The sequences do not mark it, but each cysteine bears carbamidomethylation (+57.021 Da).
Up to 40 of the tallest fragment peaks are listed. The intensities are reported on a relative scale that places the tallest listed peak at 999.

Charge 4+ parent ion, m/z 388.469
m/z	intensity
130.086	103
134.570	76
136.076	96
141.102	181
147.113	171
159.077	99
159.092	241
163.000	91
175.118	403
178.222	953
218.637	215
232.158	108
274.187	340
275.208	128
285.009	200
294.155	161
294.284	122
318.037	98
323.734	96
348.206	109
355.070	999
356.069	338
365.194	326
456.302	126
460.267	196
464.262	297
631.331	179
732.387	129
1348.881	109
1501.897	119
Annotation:
imm. W	159.092
y1	175.118
y2	274.187
b3	294.155
b4	365.194
y3	460.267
b5	464.262
y5	631.331
y6	732.387
Rank 1: GVHAVLK[GG]TGNWVR - 0.99
Calculated monoisotopic mass: 1549.8477 Da
Share of listed intensity explained: 33%
Bonds covered: 8 of 12
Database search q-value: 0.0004

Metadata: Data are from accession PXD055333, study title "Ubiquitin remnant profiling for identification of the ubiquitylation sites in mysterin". Species of origin: Homo sapiens. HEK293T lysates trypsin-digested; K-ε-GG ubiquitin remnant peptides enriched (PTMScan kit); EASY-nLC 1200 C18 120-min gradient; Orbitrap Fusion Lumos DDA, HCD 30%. The peptides come from proteins digested with trypsin. MS instrument: Orbitrap Fusion Lumos | fragmentation: HCD.